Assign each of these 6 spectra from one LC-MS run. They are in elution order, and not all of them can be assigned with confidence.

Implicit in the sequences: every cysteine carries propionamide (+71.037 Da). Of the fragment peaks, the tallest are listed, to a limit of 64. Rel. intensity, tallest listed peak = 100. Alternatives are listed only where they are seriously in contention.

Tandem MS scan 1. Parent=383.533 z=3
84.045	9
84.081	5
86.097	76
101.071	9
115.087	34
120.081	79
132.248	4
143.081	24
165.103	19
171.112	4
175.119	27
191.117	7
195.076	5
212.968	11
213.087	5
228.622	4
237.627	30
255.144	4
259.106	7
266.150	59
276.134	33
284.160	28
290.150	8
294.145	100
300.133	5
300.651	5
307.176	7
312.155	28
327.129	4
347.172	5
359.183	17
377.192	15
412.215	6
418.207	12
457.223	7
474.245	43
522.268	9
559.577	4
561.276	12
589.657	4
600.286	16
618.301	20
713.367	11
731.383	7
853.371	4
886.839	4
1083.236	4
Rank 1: AAFQLGSPW[+15.9949]R
Probability correct: 75%
Alternative assignments: another sequence or form (25%)
Fragment ions:
mz,ion
84.045,immonium Q-NH3
86.097,immonium L/I
101.071,immonium Q
115.087,a2+
120.081,immonium F
143.081,b2+
171.112,int(LG)
175.119,y1+
237.627,y3++
276.134,int(FQ)
290.150,b3+
300.133,int(PW[+15.9949])
300.651,y5-H2O++
347.172,int(AFQ)
359.183,y2-H2O+
377.192,y2+
418.207,b4+
457.223,y3-NH3+
474.245,y3+
561.276,y4+
600.286,y5-H2O+
618.301,y5+
713.367,y6-H2O+
731.383,y6+

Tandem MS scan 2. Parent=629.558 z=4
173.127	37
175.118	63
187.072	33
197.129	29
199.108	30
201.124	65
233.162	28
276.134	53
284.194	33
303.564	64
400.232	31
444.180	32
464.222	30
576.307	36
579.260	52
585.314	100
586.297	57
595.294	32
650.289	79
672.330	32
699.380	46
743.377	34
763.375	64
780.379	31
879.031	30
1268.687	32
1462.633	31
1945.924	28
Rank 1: QFGEPLANSQYLQFQLADM[+15.9949]AAR at M+1
Probability correct: 90%
Fragment ions:
mz,ion
175.118,y1+
276.134,b2+
400.232,y4-CH4SO+
444.180,b4-H2O+
464.222,y4+
579.260,y5+
586.297,y6-CH4SO+
650.289,y6+
672.330,b6+
699.380,y7-CH4SO+
743.377,b7+
763.375,y7+

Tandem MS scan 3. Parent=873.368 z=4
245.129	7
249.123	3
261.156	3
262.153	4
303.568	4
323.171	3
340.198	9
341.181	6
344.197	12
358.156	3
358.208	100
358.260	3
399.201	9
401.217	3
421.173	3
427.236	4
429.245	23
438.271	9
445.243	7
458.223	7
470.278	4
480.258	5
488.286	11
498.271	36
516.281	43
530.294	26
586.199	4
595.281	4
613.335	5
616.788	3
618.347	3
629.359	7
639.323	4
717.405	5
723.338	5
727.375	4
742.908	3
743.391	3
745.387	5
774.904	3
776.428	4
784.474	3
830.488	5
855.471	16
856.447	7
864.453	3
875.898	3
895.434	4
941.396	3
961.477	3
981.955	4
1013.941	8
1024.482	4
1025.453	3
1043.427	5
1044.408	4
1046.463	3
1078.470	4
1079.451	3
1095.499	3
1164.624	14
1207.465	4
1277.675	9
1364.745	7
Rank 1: LSGAEPDDEEYQEFEEM[+15.9949]LEHAETAQDFASR at M+1
Probability correct: 85%
Alternative assignments: another sequence or form (15%)
Fragment ions:
mz,ion
245.129,y2-NH3+
262.153,y2+
458.223,b5+
480.258,y4+
595.281,y5+
616.788,y11++
723.338,y6+
875.898,y15++
895.434,y8+
981.955,y17-CH4SO++
1013.941,y17++
1024.482,y9+
1043.427,b10+
1078.470,y18++
1095.499,y10+

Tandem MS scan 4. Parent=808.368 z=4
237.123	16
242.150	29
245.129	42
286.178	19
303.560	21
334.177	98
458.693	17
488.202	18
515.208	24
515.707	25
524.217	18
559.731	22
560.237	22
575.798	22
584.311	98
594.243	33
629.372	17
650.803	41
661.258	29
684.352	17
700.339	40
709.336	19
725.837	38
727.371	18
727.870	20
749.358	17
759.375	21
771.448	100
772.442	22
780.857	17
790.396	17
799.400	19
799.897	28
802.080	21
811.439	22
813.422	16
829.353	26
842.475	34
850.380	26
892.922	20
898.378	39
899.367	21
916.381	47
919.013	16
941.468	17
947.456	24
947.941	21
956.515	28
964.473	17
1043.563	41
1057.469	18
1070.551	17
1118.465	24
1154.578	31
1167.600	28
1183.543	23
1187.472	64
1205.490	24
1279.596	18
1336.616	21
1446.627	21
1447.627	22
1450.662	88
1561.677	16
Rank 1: DSFHSSPASMASLQPTSSDIYRDPFGNPFA at M+1
Probability correct: 85%
Alternative assignments: another sequence or form (15%)
Fragment ions:
mz,ion
237.123,y2+
334.177,y3+
458.693,b9++
488.202,int(PTSSD)
515.208,b10-H2O++
515.707,b10-H2O++ isotope
524.217,b10++
559.731,b11++
560.237,b11++ isotope
594.243,b12-H2O++
661.258,b6+
749.358,y7+
829.353,b8+
898.378,b9-H2O+
916.381,b9+
947.456,y17-H2O++
947.941,y17-NH3++
1118.465,b11+
1183.543,y10+
1187.472,b12-H2O+
1205.490,b12+
1279.596,y11-NH3+
1446.627,b14+
1447.627,b14+ isotope
1561.677,b29-H2O++

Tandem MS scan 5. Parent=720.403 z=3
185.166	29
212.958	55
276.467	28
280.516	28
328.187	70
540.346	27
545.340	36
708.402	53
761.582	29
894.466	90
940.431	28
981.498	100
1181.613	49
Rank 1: IVDIVDPLISLSGEYSIIGR
Probability correct: 90%
Fragment ions:
mz,ion
185.166,a2+
328.187,b3+
545.340,y5+
708.402,y6+
894.466,y8+
981.498,y9+
1181.613,y11+

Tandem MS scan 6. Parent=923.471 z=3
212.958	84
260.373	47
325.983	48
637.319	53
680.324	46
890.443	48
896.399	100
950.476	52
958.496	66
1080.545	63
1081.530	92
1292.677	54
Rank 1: QAQFDIAVASEIMAVLALTDSLSDMK at M+1
Probability correct: 60%
Alternative assignments: another sequence or form (40%)
Fragment ions:
mz,ion
680.324,y6+
896.399,y8+
1080.545,y10+
1292.677,y12+

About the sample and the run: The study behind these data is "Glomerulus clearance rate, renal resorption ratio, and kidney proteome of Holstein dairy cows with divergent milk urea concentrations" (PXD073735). Biological source: Bos taurus. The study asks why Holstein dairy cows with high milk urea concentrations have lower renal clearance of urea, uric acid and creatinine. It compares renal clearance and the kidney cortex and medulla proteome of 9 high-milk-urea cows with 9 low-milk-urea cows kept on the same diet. Sample conditions: strain: German Holstein; material: kidney cortex and medulla; medium: total mixed ration, 15% crude protein. Peptides were produced with trypsin as the protease. MS instrument: Q Exactive HF.